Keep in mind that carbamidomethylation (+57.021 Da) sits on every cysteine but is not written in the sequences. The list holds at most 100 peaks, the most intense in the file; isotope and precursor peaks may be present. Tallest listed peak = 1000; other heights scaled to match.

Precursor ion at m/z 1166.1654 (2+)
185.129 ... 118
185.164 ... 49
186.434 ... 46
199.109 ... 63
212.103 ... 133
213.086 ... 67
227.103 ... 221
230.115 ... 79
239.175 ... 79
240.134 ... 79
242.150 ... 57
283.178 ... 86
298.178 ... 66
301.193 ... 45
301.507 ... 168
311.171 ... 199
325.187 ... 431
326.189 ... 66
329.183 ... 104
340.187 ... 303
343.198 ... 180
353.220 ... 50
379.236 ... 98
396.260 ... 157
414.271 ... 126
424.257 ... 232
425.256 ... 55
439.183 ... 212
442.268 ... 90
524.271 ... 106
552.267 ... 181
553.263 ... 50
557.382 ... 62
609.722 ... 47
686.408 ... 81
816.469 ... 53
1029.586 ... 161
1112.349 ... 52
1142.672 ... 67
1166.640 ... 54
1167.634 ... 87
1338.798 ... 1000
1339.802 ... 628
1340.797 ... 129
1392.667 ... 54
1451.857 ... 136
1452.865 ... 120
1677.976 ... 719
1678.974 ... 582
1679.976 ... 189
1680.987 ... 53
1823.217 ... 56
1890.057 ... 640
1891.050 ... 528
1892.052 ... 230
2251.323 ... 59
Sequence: LAGTVPDPELPVLTLEELGVIR (prob. 0.99)
Mods: none
Elemental formula: C106H179N25O33
Monoisotopic mass: 2330.3097 Da
Precursor mass error: +2.8 ppm
Backbone bonds with an ion: 11 of 21
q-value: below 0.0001
Precursor neutral mass: 2330.316 Da
Stretches of unproven order: L1-A2, P6-D7, P8-E9, P11-V12, T14-E16, L18-R22
Peak assignments:
b2 185.13
int(PE-CO) 199.11
int(AGT-H2O) 212.10
int(PD) 213.09
int(PE) 227.10
int(AGT) 230.12
b3 242.15
int(TVP) 298.18
b4-H2O 325.19
b4-H2O isotope 326.19
int(AGTV) 329.18
int(PEL) 340.19
b4 343.20
a5 414.27
b5-H2O 424.26
b5-H2O isotope 425.26
int(PDPE) 439.18
b5 442.27
int(PDPEL) 552.27
y5 557.38
y6 686.41
y9 1029.59
y10 1142.67
y12 1338.80
y12 isotope 1339.80
y12 2nd isotope 1340.80
y13 1451.86
y13 isotope 1452.87
y15 1677.98
y15 isotope 1678.97
y15 2nd isotope 1679.98
y15 3rd isotope 1680.99
y17 1890.06
y17 isotope 1891.05
y17 2nd isotope 1892.05

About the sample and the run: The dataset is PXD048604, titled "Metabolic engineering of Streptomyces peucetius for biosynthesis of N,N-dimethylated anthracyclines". The biological source of the sample is Streptomyces peucetius subsp. caesius. The enzyme used for digestion was trypsin. MS instrument: Q Exactive HF | fragmentation: HCD.